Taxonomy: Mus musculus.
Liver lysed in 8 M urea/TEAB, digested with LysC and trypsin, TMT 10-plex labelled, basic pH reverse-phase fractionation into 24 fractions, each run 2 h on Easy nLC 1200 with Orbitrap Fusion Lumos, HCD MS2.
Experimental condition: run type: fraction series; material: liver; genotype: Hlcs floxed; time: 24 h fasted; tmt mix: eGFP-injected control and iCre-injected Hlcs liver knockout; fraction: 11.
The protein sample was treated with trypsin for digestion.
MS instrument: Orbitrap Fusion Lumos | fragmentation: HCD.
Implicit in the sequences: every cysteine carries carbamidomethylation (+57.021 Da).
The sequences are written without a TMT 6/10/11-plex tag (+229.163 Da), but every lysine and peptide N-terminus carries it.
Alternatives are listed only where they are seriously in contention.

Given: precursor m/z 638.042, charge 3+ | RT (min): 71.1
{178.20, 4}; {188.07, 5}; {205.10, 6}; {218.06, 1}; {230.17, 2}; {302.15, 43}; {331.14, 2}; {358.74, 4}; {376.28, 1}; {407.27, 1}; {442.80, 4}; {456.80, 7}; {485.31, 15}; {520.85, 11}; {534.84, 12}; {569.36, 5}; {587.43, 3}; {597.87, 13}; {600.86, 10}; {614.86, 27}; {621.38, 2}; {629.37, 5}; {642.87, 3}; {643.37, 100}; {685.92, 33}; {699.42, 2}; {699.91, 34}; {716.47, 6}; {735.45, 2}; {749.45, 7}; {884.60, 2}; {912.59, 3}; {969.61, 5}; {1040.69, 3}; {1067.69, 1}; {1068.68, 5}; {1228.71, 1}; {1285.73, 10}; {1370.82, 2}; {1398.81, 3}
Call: KEPVGVCGIVIPW
ID confidence: 99%
Chemical formula: C84[13C]8H148N18[15N]2O21S; Theoretical neutral mass: 1911.1058 Da; Source protein: Cytosolic 10-formyltetrahydrofolate dehydrogenase (Aldh1l1, Q8R0Y6); Location: 561-573; Measured neutral mass: 1911.104 Da; Specificity: one end was not made by the enzyme; Order taken from the database: none
Fragment assignments: y1 = 205.10 | internal CG = 218.06 | cleaved tag = 230.17 | y2 = 302.15 | internal CGI = 331.14 | b2²⁺ = 358.74 | b3²⁺ = 407.27 | b4²⁺ = 456.80 | b5²⁺ = 485.31 | b6²⁺ = 534.84 | b1 = 587.43 | b7²⁺ = 614.86 | b8²⁺ = 643.37 | b9²⁺ = 699.91 | b2 = 716.47 | b10²⁺ = 749.45 | a4 = 884.60 | b4 = 912.59 | b5 = 969.61 | a6 = 1040.69 | b6 = 1068.68 | b7 = 1228.71 | b8 = 1285.73 | a9 = 1370.82 | b9 = 1398.81